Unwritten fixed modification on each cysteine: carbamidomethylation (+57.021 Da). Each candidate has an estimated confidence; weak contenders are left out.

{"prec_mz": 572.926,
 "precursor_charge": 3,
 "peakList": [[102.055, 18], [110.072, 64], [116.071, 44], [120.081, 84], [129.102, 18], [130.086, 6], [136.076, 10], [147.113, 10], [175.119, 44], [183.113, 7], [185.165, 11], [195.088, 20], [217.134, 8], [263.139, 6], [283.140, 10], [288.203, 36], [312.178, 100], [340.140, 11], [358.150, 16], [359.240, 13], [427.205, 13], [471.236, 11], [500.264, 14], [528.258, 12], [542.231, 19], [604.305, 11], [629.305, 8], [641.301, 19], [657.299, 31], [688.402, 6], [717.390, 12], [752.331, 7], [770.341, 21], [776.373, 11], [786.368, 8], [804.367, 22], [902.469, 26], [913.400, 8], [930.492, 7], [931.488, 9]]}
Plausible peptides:
* HGYIGEFE[+14.0157]EVDDHR, good, 90%
Formula: C75H105N21O26; Theoretical neutral mass: 1715.7540 Da; Explained intensity: 69%; Cleavages seen: 12 of 13; Organism: Neurospora crassa; Observed mass: 1715.756 Da; Order not shown by the fragments: H1-G2
Marked peaks: 312.178 (y2), 120.081 (imm. F), 110.072 (imm. H), 175.119 (y1), 657.299 (b6), 804.367 (b7), 770.341 (y6), 195.088 (b2), 542.231 (y4), 641.301 (y5), 102.055 (imm. E), 358.150 (b3), 500.264 (a5), 427.205 (y3), 528.258 (b5), 471.236 (b4), 340.140 (b3-18), 776.373 (a7), 136.076 (imm. Y), 629.305 (a6), 913.400 (y7), 752.331 (y6-18)

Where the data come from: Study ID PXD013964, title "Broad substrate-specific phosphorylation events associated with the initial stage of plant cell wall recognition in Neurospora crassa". Taxonomy: Neurospora crassa. Sample conditions: strain: FGSC 2489; genotype: wild type; medium: Vogel's salts, pre-grown on 2% sucrose; treatment: glucomannodextrins; dose: 2 mM; time: 2 minute. Digestion was done with trypsin. Acquisition instrument: Q Exactive.